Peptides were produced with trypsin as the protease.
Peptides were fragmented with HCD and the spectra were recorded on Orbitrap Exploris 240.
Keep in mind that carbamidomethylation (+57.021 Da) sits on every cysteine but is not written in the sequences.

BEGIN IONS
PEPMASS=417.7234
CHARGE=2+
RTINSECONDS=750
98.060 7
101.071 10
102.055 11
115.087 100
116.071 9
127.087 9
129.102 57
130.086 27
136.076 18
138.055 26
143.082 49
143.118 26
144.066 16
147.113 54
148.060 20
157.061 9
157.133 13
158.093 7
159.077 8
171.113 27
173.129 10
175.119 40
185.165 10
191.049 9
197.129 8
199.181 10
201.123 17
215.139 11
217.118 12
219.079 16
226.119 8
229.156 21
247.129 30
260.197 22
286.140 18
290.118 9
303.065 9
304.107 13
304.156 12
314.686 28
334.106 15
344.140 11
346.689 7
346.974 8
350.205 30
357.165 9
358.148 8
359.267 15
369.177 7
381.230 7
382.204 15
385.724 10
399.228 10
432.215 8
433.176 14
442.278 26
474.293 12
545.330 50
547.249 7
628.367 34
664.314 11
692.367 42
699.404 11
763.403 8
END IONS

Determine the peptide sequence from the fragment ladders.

The precursor's neutral mass is 833.432 Da, given m/z 417.7234 and charge 2+.

y-ion ladder, read starting at the C-terminus, from H2O plus a proton (19.018):
y1 147.113: +128.095 = K
y2 260.197: +113.084 = L/I
y3 359.267: +99.070 = V
y4 474.293: +115.026 = D
y5 545.330: +71.037 = A
y6 692.367: +147.037 = M(+15.99)
y7 763.403: +71.036 = A
Going from the last y ion to the whole peptide (MH+): 71.04 = A

b ions, from the N-terminus, starting at a proton (1.007):
b2 143.082: +142.075 = a gap consistent with A + A
b3 290.118: +147.036 = M(+15.99)

The assignment is AAM[Oxidation]ADVLK, and calculation gives its mass as 833.432 Da. The mass differences alone cannot distinguish L from I.

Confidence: 99%
Labelled peaks:
a2	115.087
y1-H2O	129.102
y1-NH3	130.086
b2	143.082
y1	147.113
b3-CH4SO	226.119
y2	260.197
int. ADV	286.140
b3	290.118
y6-CH4SO^2+	314.686
int. M[Oxidation]AD	334.106
y6^2+	346.689
y7-CH4SO^2+	350.205
y3	359.267
y7^2+	382.204
p-CH4SO^2+	385.724
int. M[Oxidation]ADV	433.176
y4	474.293
y5	545.330
y6-CH4SO	628.367
y6	692.367
y7-CH4SO	699.404
y7	763.403